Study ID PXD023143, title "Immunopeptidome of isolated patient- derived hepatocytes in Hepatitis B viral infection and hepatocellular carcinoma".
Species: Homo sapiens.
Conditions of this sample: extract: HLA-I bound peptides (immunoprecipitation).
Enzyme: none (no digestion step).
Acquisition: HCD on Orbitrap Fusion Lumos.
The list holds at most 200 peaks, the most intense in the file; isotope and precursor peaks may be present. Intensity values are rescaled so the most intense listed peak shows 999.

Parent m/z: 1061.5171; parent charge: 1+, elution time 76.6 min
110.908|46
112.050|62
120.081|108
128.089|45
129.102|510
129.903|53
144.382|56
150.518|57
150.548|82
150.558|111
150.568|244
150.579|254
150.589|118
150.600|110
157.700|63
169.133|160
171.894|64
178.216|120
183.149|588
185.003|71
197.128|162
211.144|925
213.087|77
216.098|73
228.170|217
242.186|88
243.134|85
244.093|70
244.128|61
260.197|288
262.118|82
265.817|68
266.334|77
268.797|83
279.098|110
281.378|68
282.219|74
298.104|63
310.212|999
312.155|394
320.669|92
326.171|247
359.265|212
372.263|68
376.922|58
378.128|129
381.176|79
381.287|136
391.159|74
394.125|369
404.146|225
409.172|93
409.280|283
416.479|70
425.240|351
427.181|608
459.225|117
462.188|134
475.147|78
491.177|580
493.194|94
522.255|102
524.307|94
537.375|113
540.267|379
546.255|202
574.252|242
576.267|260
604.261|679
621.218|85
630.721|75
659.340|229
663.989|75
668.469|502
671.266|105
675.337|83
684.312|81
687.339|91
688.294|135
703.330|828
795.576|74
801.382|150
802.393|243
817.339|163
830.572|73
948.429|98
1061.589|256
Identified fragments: b3 = 310.21; b2 = 211.14; int(PVDD) = 427.18; a2 = 183.15; int(PVD) = 312.16; b5 = 540.27; b4 = 425.24; int(PVDDF) = 574.25; a6 = 659.34; b7 = 801.38; int(PVDDFN) = 688.29; int(DDF) = 378.13; imm(F) = 120.08; y4 = 522.26; y8 = 948.43; b6 = 687.34; y2-18 = 243.13; a3 = 282.22; int(FNE) = 391.16
Hits:
#1 LPVDDFNEL - 80%
#2 PVDDFNELL - 15%
More than one sequence is compatible with the scan.